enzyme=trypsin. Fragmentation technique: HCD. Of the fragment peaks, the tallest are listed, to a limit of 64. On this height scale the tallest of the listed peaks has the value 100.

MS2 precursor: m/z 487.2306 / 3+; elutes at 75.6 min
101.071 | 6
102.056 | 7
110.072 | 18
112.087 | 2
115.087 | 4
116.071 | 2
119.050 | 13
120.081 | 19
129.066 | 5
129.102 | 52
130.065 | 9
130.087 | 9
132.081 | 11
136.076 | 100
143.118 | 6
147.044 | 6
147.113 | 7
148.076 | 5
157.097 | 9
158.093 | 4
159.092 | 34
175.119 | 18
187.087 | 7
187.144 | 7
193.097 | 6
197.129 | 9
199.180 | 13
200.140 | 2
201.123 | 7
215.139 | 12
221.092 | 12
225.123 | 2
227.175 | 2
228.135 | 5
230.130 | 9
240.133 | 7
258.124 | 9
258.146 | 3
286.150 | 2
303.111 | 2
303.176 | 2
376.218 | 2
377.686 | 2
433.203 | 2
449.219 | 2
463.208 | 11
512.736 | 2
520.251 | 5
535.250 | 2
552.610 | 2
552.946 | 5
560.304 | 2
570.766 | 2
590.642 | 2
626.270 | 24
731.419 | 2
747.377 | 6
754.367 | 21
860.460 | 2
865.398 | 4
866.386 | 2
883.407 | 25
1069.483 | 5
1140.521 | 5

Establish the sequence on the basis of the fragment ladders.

The precursor has m/z 487.2306 and charge 3+, which gives a neutral mass of 1458.670 Da.

Starting from water plus a proton (19.018), the y series reads from the C-terminus:
y1 175.119: +156.101 = R
y2 303.176: +128.057 = Q
y3 463.208: +160.032 = C(+57.02)
y4 626.270: +163.062 = Y
y5 754.367: +128.097 = K
y6 883.407: +129.040 = E
y7 1069.483: +186.076 = W
y8 1140.521: +71.038 = A
Gap from the last y ion to MH+: 319.16 = a gap that may be R + Y (this step gives no order)

Sequence with mass gaps: [gap 319.16]AWEKYC(+57.02)QR.

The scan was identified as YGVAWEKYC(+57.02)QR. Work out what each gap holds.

The gap of 319.16 is YGV, calculated 319.153.
Calculated mass 1458.671 Da; observed 1458.670 Da.

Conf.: very high, 99%
Fragment assignments: immonium Q (101.071) | immonium E (102.056) | immonium R-NH3 (112.087) | internal-GV-CO (129.102) | immonium Y (136.076) | internal-GV (157.097) | y1-NH3 (158.093) | immonium W (159.092) | y1 (175.119) | a2 (193.097) | b2 (221.092) | internal-GVA (228.135) | internal-AW-CO (230.130) | internal-EK-H2O (240.133) | internal-AW (258.124) | internal-EK (258.146) | y2-NH3 (286.150) | y2 (303.176) | y5^2 (377.686) | y6-H2O^2 (433.203) | y3 (463.208) | y7^2 (535.250) | y8^2 (570.766) | y4 (626.270) | y5 (754.367) | y6-H2O (865.398) | y6-NH3 (866.386) | y6 (883.407) | y7 (1069.483) | y8 (1140.521)
Further peaks fit a co-eluting peptide: LLNIAC(+57.02)AAK, 2+, precursor 487.28. Ions: y1 (147.113) | b2 (227.175) | y4 (449.219) | y5 (520.251) | y7 (747.377) | y8 (860.460)